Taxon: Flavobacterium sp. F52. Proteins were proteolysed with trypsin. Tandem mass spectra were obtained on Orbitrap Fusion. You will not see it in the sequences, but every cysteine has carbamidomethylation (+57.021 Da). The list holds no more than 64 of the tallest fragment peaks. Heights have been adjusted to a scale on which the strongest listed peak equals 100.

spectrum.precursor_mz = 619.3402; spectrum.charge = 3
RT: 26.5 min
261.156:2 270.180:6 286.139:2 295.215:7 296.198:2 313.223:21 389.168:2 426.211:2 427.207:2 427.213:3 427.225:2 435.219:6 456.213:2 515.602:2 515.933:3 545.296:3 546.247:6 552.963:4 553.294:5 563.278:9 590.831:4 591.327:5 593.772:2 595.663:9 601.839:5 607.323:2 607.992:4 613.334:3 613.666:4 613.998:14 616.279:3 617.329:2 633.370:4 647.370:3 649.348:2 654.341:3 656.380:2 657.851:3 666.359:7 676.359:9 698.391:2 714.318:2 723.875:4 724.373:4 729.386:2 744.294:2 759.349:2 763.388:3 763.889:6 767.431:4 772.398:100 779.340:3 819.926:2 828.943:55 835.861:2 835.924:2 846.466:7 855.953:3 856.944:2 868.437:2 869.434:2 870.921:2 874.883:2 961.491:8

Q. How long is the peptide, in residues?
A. Number of residues: 17.

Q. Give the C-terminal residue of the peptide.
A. That is lysine (K).

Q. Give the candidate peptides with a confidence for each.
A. AKLPDELKDGLIQSSNK
Estimated probability: 0.99

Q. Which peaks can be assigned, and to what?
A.
261.156: y(2)
286.139: int. DGL
295.215: b(3)-18
296.198: b(3)-17
313.223: b(3)
435.219: y(4)
545.296: y(10)^2
546.247: y(5)-17
552.963: y(15)^3
553.294: y(15)^3 M+1
563.278: y(5)
590.831: b(11)^2
595.663: y(16)^3
601.839: y(11)^2
613.334: p-18^3
613.666: p-17^3
647.370: b(12)^2
654.341: b(6)
657.851: y(12)-17^2
666.359: y(12)^2
676.359: y(6)
723.875: y(13)^2
724.373: y(13)^2 M+1
763.388: y(14)-18^2
763.889: y(14)-17^2
767.431: b(7)
772.398: y(14)^2
828.943: y(15)^2
846.466: y(8)
961.491: y(9)